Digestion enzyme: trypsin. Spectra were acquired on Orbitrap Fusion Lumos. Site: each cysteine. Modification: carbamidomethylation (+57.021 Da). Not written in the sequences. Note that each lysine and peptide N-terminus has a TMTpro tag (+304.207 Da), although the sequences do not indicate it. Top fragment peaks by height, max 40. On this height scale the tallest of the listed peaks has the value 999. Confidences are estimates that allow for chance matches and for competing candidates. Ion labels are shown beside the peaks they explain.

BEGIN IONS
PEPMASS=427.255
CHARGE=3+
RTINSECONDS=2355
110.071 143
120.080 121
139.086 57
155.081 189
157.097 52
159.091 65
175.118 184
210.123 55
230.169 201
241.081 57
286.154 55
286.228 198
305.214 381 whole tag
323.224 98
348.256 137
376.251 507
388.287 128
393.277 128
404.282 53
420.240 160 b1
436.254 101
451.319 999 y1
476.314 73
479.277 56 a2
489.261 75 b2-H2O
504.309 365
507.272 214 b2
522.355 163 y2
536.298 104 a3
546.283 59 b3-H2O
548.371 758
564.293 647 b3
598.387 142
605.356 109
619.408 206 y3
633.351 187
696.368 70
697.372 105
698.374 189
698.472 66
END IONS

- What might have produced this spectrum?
  1. DSGPPAK (prob. 99%)